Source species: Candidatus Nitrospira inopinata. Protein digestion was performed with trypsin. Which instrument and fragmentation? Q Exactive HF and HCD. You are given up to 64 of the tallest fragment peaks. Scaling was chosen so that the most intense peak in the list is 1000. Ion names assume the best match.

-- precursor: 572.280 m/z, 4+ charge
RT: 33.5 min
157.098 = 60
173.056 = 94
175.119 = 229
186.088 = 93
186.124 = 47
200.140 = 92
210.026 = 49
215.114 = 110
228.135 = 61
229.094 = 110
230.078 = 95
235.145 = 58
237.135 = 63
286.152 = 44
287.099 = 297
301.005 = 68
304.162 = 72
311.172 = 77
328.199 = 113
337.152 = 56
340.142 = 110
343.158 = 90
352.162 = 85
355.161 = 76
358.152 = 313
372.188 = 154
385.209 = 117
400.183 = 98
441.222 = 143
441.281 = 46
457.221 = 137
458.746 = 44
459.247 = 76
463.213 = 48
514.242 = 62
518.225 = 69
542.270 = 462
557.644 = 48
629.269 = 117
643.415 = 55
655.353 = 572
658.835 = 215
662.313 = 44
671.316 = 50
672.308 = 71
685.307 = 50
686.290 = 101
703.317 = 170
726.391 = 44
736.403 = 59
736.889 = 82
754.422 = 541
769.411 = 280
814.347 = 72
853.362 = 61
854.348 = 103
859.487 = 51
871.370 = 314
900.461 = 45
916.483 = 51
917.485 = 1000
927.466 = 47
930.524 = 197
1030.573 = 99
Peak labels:
917.485 y7
655.353 y5
754.422 y6
542.270 y4
871.370 b9
358.152 b3
287.099 int GDN
175.119 y1
658.835 y11^2+
441.222 y3
457.221 b4
629.269 b6
340.142 b3-H2O
854.348 b9-NH3
686.290 b7
1030.573 y8
400.183 int GDNI
230.078 int DN
173.056 int GD
186.088 int GQ
200.140 int NI-CO
459.247 y7^2+
304.162 y2
814.347 b8
237.135 int HV
514.242 b5
228.135 int NI
853.362 b9-H2O
157.098 int VG
685.307 b14^2+
900.461 y7-NH3
286.152 y2-H2O
Best candidate: GYHVGDGQGVGDNIYVITHER
Reliability: 0.99
Mods: none | Elemental formula: C99H148N30O33 | Calculated mass: 2285.0825 Da | Bond coverage: 16 of 20 | From protein: Uncharacterized ferredoxin-like protein HI_0527 (NITINOP_0793, A0A0S4KRC3)